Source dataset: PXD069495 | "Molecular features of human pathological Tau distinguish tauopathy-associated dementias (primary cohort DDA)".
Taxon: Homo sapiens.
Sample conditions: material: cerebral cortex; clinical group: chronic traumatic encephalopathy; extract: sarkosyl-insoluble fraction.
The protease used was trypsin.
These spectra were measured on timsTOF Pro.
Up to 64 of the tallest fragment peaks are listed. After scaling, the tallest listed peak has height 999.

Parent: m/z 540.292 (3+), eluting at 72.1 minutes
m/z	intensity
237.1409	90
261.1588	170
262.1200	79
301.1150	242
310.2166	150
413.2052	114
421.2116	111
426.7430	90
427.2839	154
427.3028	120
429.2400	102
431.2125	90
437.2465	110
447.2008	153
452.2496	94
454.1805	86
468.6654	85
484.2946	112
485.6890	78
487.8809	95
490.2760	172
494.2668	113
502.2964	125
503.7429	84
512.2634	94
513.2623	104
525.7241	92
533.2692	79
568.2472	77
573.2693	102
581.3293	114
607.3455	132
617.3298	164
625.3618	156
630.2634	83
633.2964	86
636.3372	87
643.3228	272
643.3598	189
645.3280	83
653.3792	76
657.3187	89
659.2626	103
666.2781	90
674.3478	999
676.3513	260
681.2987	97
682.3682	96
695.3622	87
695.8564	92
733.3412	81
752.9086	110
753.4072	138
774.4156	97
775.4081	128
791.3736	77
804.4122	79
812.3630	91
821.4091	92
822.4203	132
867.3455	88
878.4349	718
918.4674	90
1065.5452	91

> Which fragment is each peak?
261.1588 y2
262.1200 internal GFG
301.1150 internal GDQ
310.2166 b3-H2O
427.2839 b4
431.2125 y8-NH3 2+
502.2964 y4
617.3298 y5
625.3618 b6-NH3
657.3187 y6-NH3
674.3478 y6
753.4072 y14 2+
821.4091 y7
878.4349 y8

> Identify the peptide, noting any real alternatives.
LTIVNTVGFGDQINK
How sure: fairly confident, 90%

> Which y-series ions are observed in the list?
y2, y4, y5, y6, y7, y8 and y14.

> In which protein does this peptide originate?
Septin-10 (SEPTIN10, Q9P0V9), residues 121 to 135.

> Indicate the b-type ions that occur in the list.
b4.